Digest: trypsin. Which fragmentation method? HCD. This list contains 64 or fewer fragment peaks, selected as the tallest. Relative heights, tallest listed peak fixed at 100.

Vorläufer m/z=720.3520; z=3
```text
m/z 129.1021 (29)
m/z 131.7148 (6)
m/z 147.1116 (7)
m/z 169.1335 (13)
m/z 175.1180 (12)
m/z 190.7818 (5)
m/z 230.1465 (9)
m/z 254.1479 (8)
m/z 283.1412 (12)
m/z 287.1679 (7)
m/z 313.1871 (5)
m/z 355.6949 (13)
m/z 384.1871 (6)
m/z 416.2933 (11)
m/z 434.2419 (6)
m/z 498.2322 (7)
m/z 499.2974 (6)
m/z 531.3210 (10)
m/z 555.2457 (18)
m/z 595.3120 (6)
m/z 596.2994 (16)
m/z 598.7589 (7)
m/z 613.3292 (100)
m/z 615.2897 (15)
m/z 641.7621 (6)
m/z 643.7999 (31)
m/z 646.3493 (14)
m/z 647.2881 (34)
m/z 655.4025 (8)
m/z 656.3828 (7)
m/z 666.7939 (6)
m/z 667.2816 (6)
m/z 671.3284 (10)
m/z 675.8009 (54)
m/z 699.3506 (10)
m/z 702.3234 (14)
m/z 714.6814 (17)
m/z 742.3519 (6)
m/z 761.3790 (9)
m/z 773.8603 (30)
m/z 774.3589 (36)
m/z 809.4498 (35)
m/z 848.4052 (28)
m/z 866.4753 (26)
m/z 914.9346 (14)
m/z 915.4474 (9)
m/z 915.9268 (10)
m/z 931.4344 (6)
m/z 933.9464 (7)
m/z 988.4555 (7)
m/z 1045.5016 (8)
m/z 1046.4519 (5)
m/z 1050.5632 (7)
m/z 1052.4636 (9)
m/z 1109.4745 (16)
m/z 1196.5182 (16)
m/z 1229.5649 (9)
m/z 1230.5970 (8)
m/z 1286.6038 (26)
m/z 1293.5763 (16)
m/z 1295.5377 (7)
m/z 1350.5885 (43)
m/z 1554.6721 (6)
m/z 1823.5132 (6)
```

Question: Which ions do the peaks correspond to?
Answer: 175.1180 (y1), 416.2933 (y3), 531.3210 (y4), 646.3493 (y5), 761.3790 (y6), 848.4052 (y7), 498.2322 (y8²⁺), 1052.4636 (y9), 1109.4745 (y10), 555.2457 (y10²⁺), 1196.5182 (y11), 598.7589 (y11²⁺), 1293.5763 (y12), 647.2881 (y12²⁺), 1350.5885 (y13), 675.8009 (y13²⁺), 773.8603 (y15²⁺), 914.9346 (y18²⁺), 230.1465 (b2), 613.3292 (b6), 355.6949 (b7²⁺), 809.4498 (b8), 866.4753 (b9), 1050.5632 (b11), 1229.5649 (y12-CH4SO), 615.2897 (y12-CH4SO²⁺), 643.7999 (y13-CH4SO²⁺), 666.7939 (y13-H2O²⁺), 667.2816 (y13-NH3²⁺), 313.1871 (b3-H2O), 595.3120 (b6-H2O), 596.2994 (b6-NH3), 714.6814 (precursor-NH3³⁺), 254.1479 (internal PVG), 283.1412 (internal PAN), 384.1871 (internal TPAN), 774.3589 (y15²⁺ iso1)

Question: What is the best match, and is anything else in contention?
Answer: KTTPANPVGPSGGM[Oxidation]SDDDKIR, almost certain, 99%

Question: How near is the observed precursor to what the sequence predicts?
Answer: The error is +0.8 ppm relative to the theoretical m/z of 720.3514.

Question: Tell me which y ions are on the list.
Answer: y1, y3, y4, y5, y6, y7, y8, y9, y10, y11, y12, y13, y15 and y18.